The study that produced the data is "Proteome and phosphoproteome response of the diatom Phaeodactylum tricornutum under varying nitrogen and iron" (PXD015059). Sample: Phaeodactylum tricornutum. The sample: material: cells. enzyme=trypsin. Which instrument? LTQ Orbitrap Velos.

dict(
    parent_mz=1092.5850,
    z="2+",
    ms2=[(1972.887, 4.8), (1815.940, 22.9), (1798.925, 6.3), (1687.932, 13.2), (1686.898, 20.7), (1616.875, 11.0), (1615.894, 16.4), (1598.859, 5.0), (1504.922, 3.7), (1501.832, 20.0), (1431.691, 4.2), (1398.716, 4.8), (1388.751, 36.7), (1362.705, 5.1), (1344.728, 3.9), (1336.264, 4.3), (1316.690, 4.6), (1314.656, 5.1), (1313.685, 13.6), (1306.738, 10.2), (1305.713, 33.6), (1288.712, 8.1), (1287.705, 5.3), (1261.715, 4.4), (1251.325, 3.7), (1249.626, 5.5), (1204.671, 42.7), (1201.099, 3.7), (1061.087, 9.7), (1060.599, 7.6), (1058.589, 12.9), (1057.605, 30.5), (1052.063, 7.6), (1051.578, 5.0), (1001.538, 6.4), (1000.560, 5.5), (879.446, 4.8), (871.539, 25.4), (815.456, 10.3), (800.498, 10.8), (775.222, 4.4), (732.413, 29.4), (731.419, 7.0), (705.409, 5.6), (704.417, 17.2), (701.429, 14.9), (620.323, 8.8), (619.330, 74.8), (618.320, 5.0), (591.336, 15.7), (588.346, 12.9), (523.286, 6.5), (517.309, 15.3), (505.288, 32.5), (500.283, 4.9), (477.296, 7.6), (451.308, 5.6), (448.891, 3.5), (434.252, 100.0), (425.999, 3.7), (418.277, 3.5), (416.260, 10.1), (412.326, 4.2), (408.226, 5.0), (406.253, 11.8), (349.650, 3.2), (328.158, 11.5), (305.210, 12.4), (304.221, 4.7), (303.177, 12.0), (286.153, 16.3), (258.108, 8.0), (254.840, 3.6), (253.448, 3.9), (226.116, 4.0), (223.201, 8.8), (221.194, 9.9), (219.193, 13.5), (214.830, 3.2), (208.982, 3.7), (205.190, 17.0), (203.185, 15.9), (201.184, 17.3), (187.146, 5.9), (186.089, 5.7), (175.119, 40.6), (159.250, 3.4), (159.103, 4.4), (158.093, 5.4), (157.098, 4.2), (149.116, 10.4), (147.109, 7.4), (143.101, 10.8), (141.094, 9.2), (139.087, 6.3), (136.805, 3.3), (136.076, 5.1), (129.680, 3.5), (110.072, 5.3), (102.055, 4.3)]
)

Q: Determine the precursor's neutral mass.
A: 2183.155 Da, obtained as 2 × (m/z − 1.00728).

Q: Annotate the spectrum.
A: imm(E) at 102.055; y1-NH3+ at 158.093; y1+ at 175.119; internal AN at 186.089; internal GEA at 258.108; y2-NH3+ at 286.153; y2+ at 303.177; whole tag at 305.210; a1+ at 406.253; y3+ at 416.260; b1+ at 434.252; a2+ at 477.296; y4-NH3+ at 500.283; b2+ at 505.288; y4+ at 517.309; y5+ at 588.346; a3+ at 591.336; b3+ at 619.330; y6+ at 701.429; b4+ at 732.413; y7+ at 800.498; b5-CH4SO+ at 815.456; y8+ at 871.539; b5+ at 879.446; y9+ at 1000.560; y10+ at 1057.605; y11+ at 1204.671; b9-CH4SO+ at 1249.626; y12-H2O+ at 1287.705; y12-NH3+ at 1288.712; y12+ at 1305.713; y13-CH4SO+ at 1388.751; y14-CH4SO+ at 1501.832

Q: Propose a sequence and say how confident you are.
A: (+304.21)-Q(+0.98)ANLM(+15.99)TFGEAVLATIQR (very high)

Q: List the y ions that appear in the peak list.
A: y1, y2, y3, y4, y5, y6, y7, y8, y9, y10, y11 and y12.

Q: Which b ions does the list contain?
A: b1, b2, b3, b4 and b5.